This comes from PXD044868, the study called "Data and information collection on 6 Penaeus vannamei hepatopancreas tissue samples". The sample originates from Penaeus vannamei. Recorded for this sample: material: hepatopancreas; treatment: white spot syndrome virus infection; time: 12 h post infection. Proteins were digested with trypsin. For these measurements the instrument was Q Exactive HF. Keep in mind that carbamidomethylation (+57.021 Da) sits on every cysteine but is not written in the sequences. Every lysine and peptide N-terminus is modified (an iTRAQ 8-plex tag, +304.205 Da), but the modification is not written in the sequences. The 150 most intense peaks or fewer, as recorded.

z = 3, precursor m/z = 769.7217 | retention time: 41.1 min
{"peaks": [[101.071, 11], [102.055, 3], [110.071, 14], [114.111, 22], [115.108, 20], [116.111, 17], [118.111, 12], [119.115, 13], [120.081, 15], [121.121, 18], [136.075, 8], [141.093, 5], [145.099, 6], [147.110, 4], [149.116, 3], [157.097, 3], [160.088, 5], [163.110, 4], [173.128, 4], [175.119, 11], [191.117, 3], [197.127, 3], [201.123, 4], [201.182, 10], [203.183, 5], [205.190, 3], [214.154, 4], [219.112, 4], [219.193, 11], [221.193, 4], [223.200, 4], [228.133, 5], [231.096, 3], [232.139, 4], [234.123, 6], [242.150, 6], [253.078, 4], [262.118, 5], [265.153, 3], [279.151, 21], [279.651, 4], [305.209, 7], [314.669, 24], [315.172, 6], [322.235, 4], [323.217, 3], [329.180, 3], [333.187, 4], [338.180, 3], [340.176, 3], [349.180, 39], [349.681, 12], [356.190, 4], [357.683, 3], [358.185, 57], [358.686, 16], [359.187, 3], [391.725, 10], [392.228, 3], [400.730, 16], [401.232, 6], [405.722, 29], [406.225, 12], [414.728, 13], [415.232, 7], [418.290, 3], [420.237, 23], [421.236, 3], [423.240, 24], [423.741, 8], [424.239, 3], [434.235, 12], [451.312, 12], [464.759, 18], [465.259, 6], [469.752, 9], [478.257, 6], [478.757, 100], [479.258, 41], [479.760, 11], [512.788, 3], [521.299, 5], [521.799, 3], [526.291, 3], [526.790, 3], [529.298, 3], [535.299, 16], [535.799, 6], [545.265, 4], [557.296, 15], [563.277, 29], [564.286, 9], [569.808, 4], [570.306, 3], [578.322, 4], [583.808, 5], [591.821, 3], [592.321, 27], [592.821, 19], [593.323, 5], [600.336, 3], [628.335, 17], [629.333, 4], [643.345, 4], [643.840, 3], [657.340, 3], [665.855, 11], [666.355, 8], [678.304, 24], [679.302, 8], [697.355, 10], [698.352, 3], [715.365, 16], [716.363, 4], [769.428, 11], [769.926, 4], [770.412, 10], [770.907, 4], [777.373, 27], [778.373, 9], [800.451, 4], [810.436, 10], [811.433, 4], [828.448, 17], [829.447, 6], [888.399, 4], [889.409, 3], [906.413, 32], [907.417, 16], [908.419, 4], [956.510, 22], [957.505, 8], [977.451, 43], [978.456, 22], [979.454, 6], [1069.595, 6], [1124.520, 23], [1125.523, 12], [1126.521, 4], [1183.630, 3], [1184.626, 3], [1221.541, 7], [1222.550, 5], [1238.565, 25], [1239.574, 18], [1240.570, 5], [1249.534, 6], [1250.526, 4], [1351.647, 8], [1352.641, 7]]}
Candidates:
  DHASIQINFAEVDETTGR, secure
Mods: only the fixed ones
Precursor mass error: -0.6 ppm
Intensity explained: 80%
Cleavages seen: 17 of 17
Organism: Penaeus vannamei
Measured neutral mass: 2306.143 Da
Fragment matches: 175.12 = y(1); 232.14 = y(2); 333.19 = y(3); 434.24 = y(4); 563.28 = y(5); 678.30 = y(6); 777.37 = y(7); 906.41 = y(8); 977.45 = y(9); 1124.52 = y(10); 1238.57 = y(11); 1351.65 = y(12); 420.24 = b(1); 557.30 = b(2); 279.15 = b(2)^2; 628.34 = b(3); 314.67 = b(3)^2; 715.37 = b(4); 358.19 = b(4)^2; 828.45 = b(5); 414.73 = b(5)^2; 956.51 = b(6); 478.76 = b(6)^2; 1069.60 = b(7); 535.30 = b(7)^2; 1183.63 = b(8); 592.32 = b(8)^2; 665.86 = b(9)^2; 545.27 = y(5)-18; 888.40 = y(8)-18; 1221.54 = y(11)-17; 697.36 = b(4)-18; 349.18 = b(4)-18^2; 810.44 = b(5)-18; 405.72 = b(5)-18^2; 469.75 = b(6)-18^2; 526.29 = b(7)-18^2; 526.79 = b(7)-17^2; 583.81 = b(8)-17^2; 657.34 = b(9)-17^2; 529.30 = a(2); 600.34 = a(3); 800.45 = a(5); 173.13 = SI-28 internal; 191.12 = FA-28 internal; 201.12 = SI internal; 214.15 = IQ-28 internal; 219.11 = FA internal; 228.13 = IN internal; 231.10 = ET internal; 234.12 = NF-28 internal; 242.15 = IQ internal; 262.12 = NF internal; 329.18 = SIQ internal; 356.19 = QIN internal; 101.07 = Q immonium; 102.06 = E immonium; 110.07 = H immonium; 114.11 = tag reporter; 115.11 = tag reporter; 116.11 = tag reporter; 118.11 = tag reporter; 119.12 = tag reporter; 121.12 = tag reporter; 279.65 = b(2)^2 isotope; 315.17 = b(3)^2 isotope; 349.68 = b(4)-18^2 isotope; 358.69 = b(4)^2 isotope; 359.19 = b(4)^2 2nd isotope; 406.23 = b(5)-18^2 isotope; 415.23 = b(5)^2 isotope; 421.24 = b(1) isotope; 479.26 = b(6)^2 isotope; 479.76 = b(6)^2 2nd isotope; 535.80 = b(7)^2 isotope; 592.82 = b(8)^2 isotope; 593.32 = b(8)^2 2nd isotope; 629.33 = b(3) isotope; 666.36 = b(9)^2 isotope; 679.30 = y(6) isotope; 698.35 = b(4)-18 isotope; 716.36 = b(4) isotope; 778.37 = y(7) isotope; 811.43 = b(5)-18 isotope; 829.45 = b(5) isotope; 889.41 = y(8)-18 isotope; 907.42 = y(8) isotope; 908.42 = y(8) 2nd isotope; 957.51 = b(6) isotope; 978.46 = y(9) isotope; 979.45 = y(9) 2nd isotope; 1125.52 = y(10) isotope; 1126.52 = y(10) 2nd isotope; 1184.63 = b(8) isotope; 1222.55 = y(11)-17 isotope; 1239.57 = y(11) isotope; 1240.57 = y(11) 2nd isotope; 1352.64 = y(12) isotope